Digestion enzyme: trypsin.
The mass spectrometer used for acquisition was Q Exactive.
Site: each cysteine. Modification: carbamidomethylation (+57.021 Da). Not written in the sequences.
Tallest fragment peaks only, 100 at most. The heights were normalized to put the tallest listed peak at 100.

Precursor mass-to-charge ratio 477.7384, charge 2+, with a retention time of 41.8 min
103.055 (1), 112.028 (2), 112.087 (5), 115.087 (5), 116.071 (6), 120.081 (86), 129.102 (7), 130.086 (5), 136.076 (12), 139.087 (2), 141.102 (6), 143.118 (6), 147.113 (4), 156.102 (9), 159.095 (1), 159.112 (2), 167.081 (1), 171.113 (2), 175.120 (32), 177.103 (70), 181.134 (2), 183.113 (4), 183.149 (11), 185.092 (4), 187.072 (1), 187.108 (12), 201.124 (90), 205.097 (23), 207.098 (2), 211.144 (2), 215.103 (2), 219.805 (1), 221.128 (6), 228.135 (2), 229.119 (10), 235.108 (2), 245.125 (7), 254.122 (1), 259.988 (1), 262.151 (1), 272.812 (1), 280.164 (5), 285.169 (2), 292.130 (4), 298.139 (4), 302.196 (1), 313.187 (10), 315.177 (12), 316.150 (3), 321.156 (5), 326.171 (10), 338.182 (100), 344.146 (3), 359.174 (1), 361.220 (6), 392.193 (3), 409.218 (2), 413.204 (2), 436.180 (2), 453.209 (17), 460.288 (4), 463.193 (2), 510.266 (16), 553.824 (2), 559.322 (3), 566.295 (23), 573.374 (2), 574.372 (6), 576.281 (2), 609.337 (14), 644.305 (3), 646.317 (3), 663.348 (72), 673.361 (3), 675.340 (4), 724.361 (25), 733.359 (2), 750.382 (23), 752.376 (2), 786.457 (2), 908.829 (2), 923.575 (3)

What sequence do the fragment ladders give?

The precursor is at m/z 477.7384, its charge is 2+, and its neutral mass is 953.462 Da.

The y series is read from the C-terminus and starts from water plus a proton (19.018):
y1 175.120: +156.102 = R
y2 338.182: +163.062 = Y
y3 453.209: +115.027 = D
y4 566.295: +113.086 = L/I
y5 663.348: +97.053 = P
y6 750.382: +87.034 = S
MH+ minus the last y ion: 204.09 = tentatively F + G, order unknown

b ions in order from the N-terminus, measured from a proton (1.007):
b2 205.097: +204.090 = tentatively F + G, order unknown
b3 292.130: +87.033 = S

Putting the steps together: <204.090>SPLDYR. This is not a full sequence. I and L are not distinguished.

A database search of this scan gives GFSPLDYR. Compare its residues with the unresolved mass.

204.090 Da is GF, whose residues add up to 204.090.
Whole peptide: calculated 953.461 Da, measured 953.462.

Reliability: 99%
Peaks accounted for: 175.120 y1, 338.182 y2, 453.209 y3, 566.295 y4, 663.348 y5, 750.382 y6, 205.097 b2, 292.130 b3, 321.156 y2-NH3, 436.180 y3-NH3, 646.317 y5-NH3, 733.359 y6-NH3, 177.103 a2, 167.081 int(SP-H2O), 183.149 int(PL-CO), 185.092 int(SP), 211.144 int(PL), 235.108 int(FS), 326.171 int(PLD), 413.204 int(SPLD), 112.087 immonium R-NH3, 120.081 immonium F, 136.076 immonium Y
Likely co-fragmented peptide: DIDVTFSR (2+, m/z 476.74): 229.119 b2, 262.151 y2, 344.146 b3, 409.218 y3, 510.266 y4, 609.337 y5, 724.361 y6